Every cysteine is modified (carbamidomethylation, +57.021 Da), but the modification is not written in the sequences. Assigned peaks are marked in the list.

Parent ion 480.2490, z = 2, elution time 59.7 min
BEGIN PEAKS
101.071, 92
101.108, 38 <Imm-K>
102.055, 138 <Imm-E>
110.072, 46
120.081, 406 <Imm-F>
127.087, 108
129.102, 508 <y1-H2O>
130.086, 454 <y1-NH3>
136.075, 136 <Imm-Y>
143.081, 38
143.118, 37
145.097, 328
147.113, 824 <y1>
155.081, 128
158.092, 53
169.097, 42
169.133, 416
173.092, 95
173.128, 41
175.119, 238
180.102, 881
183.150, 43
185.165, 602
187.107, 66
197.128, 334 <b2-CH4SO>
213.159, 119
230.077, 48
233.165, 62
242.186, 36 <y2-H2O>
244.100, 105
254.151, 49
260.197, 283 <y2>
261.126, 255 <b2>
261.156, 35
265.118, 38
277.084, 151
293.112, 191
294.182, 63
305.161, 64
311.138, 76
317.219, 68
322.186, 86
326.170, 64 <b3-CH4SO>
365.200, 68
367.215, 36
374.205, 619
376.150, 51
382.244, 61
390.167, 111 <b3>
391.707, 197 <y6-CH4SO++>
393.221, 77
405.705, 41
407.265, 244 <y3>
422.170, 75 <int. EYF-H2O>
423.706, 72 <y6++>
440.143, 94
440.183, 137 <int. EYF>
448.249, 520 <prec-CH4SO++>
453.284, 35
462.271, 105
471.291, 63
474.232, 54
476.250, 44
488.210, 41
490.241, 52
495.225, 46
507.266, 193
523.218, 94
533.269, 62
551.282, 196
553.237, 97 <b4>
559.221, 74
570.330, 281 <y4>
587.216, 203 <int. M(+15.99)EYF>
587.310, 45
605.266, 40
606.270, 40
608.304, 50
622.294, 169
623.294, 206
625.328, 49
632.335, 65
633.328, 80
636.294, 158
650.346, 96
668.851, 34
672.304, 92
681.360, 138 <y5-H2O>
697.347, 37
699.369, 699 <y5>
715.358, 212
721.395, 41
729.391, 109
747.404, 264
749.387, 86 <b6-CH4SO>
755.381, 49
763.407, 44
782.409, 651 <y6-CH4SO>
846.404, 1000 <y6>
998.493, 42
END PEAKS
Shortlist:
- IM(+15.99)EYFIK (confidence 0.99)
Precursor error: +0.1 ppm | Matched intensity: 49% | Bond coverage: 6 of 6 | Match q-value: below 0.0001 | From protein: Uncharacterized protein (AXG93_4324s1140, A0A176VZV9) | Position in protein: 263-269 | Neutral mass: 958.483 Da

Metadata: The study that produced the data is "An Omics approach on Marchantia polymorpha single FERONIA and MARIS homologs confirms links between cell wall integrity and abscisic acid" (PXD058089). The sample was taken from Marchantia polymorpha. Experimental condition: run type: fraction series; material: thallus with rhizoids; pooled conditions: Tak-1, Tak-2, Mpfer-1, Mpmri-1; extract: strong cation exchange fractionation; fraction: SCX fraction 8. The protease here was trypsin. Acquisition details: instrument Q Exactive Plus, fragmentation HCD.